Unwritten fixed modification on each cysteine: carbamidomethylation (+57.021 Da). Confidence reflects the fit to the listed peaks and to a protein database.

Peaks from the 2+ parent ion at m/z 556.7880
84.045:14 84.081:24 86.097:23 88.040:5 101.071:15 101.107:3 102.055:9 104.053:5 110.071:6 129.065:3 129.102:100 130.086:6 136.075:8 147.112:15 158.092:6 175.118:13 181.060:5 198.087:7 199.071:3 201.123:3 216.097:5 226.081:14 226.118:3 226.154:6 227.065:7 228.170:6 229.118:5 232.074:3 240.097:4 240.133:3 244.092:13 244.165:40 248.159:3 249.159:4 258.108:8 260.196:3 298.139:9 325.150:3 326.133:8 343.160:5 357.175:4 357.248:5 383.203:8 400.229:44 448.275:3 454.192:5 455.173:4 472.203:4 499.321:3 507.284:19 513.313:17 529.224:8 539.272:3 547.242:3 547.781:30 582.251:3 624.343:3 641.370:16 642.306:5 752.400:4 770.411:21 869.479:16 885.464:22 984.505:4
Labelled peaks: [(175.118, "y1"), (400.229, "y3"), (513.313, "y4"), (641.370, "y5"), (770.411, "y6"), (869.479, "y7"), (984.505, "y8"), (244.092, "b2"), (343.160, "b3"), (472.203, "b4"), (158.092, "y1-NH3"), (383.203, "y3-NH3"), (624.343, "y5-NH3"), (752.400, "y6-H2O"), (226.081, "b2-H2O"), (227.065, "b2-NH3"), (325.150, "b3-H2O"), (326.133, "b3-NH3"), (454.192, "b4-H2O"), (455.173, "b4-NH3"), (582.251, "b5-H2O"), (101.071, "a1"), (216.097, "a2"), (547.781, "precursor-H2O^2"), (201.123, "internal VE-CO"), (226.118, "internal PQ"), (229.118, "internal VE"), (240.097, "internal EQ-H2O"), (258.108, "internal EQ"), (357.175, "internal VEQ"), (84.045, "imm E-H2O"), (86.097, "imm L/I"), (88.040, "imm D"), (102.055, "imm E")]
Candidates:
#1 QDVEQLPQR (0.99)
Theoretical neutral mass: 1111.5622 Da | Mass error: -0.7 ppm | Bond coverage: 7 of 8 | Protein: NADPH oxidase activator 1 (A0A671WS66) | Protein positions: 188-196 | Taxon: Sparus aurata

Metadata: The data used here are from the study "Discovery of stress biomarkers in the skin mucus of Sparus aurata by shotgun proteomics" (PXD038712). Sample species: Sparus aurata. Sample conditions: material: skin mucus; treatment: hypoxia. Proteins were digested with trypsin. Acquired on Q Exactive.